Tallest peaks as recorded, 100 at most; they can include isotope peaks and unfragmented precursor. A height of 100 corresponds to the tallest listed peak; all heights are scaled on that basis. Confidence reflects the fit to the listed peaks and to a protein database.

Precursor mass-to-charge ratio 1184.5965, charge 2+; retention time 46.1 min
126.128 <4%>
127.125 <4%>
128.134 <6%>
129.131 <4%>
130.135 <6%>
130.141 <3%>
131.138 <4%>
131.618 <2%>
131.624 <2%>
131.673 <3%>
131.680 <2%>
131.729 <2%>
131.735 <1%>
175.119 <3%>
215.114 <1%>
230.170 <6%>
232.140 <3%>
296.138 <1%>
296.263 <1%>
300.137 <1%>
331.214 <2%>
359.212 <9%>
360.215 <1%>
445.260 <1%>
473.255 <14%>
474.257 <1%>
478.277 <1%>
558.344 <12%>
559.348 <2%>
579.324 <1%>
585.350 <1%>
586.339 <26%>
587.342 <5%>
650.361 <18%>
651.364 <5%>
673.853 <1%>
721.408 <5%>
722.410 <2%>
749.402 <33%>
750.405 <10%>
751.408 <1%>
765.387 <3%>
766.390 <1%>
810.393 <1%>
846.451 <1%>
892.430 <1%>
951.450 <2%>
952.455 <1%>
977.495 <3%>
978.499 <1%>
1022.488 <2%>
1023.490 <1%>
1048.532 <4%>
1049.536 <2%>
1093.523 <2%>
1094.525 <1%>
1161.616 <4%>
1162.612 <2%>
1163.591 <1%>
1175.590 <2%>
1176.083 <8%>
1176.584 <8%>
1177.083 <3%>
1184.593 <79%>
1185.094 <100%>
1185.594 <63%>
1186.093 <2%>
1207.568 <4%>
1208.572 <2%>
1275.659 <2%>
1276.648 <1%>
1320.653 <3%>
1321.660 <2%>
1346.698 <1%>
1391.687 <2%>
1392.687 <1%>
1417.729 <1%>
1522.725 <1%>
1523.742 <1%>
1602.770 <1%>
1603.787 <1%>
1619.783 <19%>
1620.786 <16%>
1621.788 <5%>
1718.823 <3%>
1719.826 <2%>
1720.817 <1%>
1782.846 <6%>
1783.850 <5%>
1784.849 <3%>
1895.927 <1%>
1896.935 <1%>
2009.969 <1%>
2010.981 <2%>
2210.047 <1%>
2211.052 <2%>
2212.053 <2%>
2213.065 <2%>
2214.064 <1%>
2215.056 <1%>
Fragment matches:
- tag reporter, 126.128
- tag reporter, 127.125
- tag reporter, 128.134
- tag reporter, 129.131
- tag reporter, 130.135
- tag reporter, 130.141
- tag reporter, 131.138
- y1, 175.119
- y2-17, 215.114
- intact tag, 230.170
- y2, 232.140
- int(PMA), 300.137
- b1, 359.212
- b1 iso1, 360.215
- a2, 445.260
- b2, 473.255
- b2 iso1, 474.257
- y4, 478.277
- a3, 558.344
- a3 iso1, 559.348
- y5, 579.324
- b3, 586.339
- b3 iso1, 587.342
- y6, 650.361
- y6 iso1, 651.364
- a4, 721.408
- a4 iso1, 722.410
- b4, 749.402
- b4 iso1, 750.405
- b4 iso2, 751.408
- y7, 765.387
- y7 iso1, 766.390
- y16^2, 810.393
- b5, 846.451
- y9, 951.450
- y9 iso1, 952.455
- b6, 977.495
- b6 iso1, 978.499
- y10, 1022.488
- y10 iso1, 1023.490
- b7, 1048.532
- b7 iso1, 1049.536
- y11, 1093.523
- y11 iso1, 1094.525
- b8, 1161.616
- b8 iso1, 1162.612
- p-18^2, 1175.590
- p-17^2, 1176.083
- p-17^2 iso1, 1176.584
- p-17^2 iso2, 1177.083
- p^2, 1184.593
- p^2 iso1, 1185.094
- p^2 iso2, 1185.594
- p^2 iso3, 1186.093
- y12, 1207.568
- y12 iso1, 1208.572
- b9, 1275.659
- y13, 1320.653
- y13 iso1, 1321.660
- b10, 1346.698
- y14, 1391.687
- y14 iso1, 1392.687
- b11, 1417.729
- y15, 1522.725
- y15 iso1, 1523.742
- y16, 1619.783
- y16 iso1, 1620.786
- y16 iso2, 1621.788
- b14, 1718.823
- b14 iso1, 1719.826
- b14 iso2, 1720.817
- y17, 1782.846
- y17 iso1, 1783.850
- y17 iso2, 1784.849
- y18, 1895.927
- y18 iso1, 1896.935
- y19, 2009.969
- y19 iso1, 2010.981
Hits: {"(tmt)-ENIYPMAINAAGEDATFVGR": 0.99}
PTMs: a TMT 6/10/11-plex tag on the N-terminus; Formula: C101[13C]4H163N26[15N]O33S; Explained intensity: 95%; Bond coverage: 17 of 19; Protein match: Aspartate-semialdehyde dehydrogenase (asd, A0A6P1ZPW2); Position in protein: 279-298; Species: Oceanidesulfovibrio marinus; Observed mass: 2367.178 Da; Stretches of unproven order: G12-E13, F17-V18

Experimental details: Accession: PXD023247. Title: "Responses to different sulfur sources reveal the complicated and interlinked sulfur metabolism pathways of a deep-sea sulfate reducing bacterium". Species sampled: Oceanidesulfovibrio marinus. The protein sample was treated with trypsin for digestion. The instrument was Q Exactive Plus, and the fragmentation method was HCD.